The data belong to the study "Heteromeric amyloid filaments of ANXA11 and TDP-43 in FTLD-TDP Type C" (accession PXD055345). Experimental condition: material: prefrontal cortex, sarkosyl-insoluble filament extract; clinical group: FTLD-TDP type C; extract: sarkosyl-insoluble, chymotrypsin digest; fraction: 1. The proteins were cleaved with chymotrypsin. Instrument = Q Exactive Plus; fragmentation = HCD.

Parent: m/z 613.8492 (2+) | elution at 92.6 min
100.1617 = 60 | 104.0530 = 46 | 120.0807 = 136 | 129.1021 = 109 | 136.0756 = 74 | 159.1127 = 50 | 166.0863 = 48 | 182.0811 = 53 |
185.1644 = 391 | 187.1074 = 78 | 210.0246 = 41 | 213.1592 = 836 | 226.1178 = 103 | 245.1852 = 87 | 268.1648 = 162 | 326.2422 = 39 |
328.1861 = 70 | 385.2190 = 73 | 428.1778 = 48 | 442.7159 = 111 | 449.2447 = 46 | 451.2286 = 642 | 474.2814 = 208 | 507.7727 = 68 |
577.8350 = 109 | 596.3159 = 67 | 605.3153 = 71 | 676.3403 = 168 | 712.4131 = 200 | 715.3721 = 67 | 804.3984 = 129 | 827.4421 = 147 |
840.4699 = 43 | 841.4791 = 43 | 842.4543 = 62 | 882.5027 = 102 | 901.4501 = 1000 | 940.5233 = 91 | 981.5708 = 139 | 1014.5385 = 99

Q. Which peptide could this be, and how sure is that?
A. {"VLIPQSDLRW": 0.99}

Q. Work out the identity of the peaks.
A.
  185.1644 a2
  213.1592 b2
  226.1178 PQ internal
  326.2422 b3
  385.2190 DLR internal
  428.1778 PQSD internal
  442.7159 y7-NH3²⁺
  451.2286 y7²⁺
  474.2814 y3
  507.7727 y8²⁺
  676.3403 y5
  804.3984 y6
  901.4501 y7
  1014.5385 y8

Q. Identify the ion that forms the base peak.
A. The peak at m/z 901.4501 is the ion y7, which here means the last 7 residues (PQSDLRW), charge 1+.

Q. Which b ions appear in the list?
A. b2 and b3.

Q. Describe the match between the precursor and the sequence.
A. The calculated value is m/z 613.8482, and the resulting error is +1.6 ppm.